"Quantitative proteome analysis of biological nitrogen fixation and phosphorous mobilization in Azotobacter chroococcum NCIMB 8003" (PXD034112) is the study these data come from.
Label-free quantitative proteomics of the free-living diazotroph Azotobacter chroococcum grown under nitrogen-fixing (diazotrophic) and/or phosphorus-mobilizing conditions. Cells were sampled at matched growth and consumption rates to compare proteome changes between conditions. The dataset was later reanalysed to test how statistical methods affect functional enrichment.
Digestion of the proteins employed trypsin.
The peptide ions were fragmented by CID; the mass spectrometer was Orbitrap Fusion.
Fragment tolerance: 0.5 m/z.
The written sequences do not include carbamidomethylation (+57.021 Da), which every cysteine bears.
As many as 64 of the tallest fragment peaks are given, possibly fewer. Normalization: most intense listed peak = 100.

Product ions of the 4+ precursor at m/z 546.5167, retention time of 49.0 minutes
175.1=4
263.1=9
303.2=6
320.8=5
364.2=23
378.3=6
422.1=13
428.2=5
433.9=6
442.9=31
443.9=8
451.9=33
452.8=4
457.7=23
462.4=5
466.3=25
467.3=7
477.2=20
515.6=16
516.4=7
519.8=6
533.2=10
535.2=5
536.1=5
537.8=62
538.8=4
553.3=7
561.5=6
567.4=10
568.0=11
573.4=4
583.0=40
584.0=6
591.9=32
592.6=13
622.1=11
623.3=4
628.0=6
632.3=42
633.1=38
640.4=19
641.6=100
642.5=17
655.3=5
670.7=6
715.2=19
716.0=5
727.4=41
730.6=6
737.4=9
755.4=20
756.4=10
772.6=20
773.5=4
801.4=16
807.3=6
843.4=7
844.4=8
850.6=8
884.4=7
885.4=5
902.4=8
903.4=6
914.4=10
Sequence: THYHGTLIDGSVFDSSYQR [99%]
Calculated mass: 2182.0079 Da; Matched intensity: 51%; Precursor neutral mass: 2182.038 Da; Residues the ladder does not order: T1-I8, G10-S11
Annotated peaks: {"y1": 175.1, "y2": 303.2, "y5++": 320.8, "y6++": 378.3, "y7++": 451.9, "b8++": 462.4, "y3": 466.3, "y3 isotope": 467.3, "b13+++": 477.2, "b14+++": 515.6, "b9++": 519.8, "y4": 553.3, "b11-H2O++": 583.0, "b11++": 591.9, "y5-NH3": 623.3, "b12-H2O++": 632.3, "y5": 640.4, "b12++": 641.6, "b13++": 715.2, "y6-H2O": 737.4, "y6": 755.4, "y6 isotope": 756.4, "b14++": 772.6, "b16-H2O++": 850.6, "y7-H2O": 884.4, "y7": 902.4, "y7 isotope": 903.4}